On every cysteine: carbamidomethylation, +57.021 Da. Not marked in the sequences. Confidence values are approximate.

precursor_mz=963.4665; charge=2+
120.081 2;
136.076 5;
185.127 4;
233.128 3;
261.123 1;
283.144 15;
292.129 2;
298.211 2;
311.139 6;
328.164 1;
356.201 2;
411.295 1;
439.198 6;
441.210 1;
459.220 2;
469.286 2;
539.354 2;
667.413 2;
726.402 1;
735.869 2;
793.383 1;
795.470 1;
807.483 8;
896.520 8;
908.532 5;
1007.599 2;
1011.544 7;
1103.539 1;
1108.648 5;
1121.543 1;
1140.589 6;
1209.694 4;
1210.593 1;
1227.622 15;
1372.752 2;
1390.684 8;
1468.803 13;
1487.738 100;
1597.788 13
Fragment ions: y1 at 185.127, y2 at 298.211, y3 at 411.295, y4 at 539.354, y5 at 667.413, y6 at 795.470, y7 at 896.520, y8 at 1011.544, y9 at 1140.589, y10 at 1227.622, y11 at 1390.684, y12 at 1487.738, b2 at 311.139, b3 at 439.198, y10-NH3 at 1210.593, y13-H2O at 1597.788, a2 at 283.144, internal PY-CO at 233.128, internal PY at 261.123, internal YQ at 292.129, imm F at 120.081, imm Y at 136.076
Peptide: FYQPYSEDTQQQIIR[+10.0083] (very high)
PTMs: a heavy SILAC label on R15
Theoretical neutral mass: 1924.9195 Da
Precursor mass error: -0.5 ppm
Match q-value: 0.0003
Observed mass: 1924.918 Da
Residues whose order the peaks leave open: F1-Y2

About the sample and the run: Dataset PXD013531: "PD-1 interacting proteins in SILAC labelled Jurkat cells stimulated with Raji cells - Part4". Organism(s): Homo sapiens. Recorded for this sample: strain: Jurkat T cells with heavy-labelled Raji B cells; material: PD-1-OST affinity-purified complexes from cell lysate; extract: Strep-Tactin affinity purification. The protease used was trypsin. Which instrument? Orbitrap Fusion Lumos. These are deconvoluted peaks, so an ion of higher charge, the precursor included, can appear at its 1+ m/z.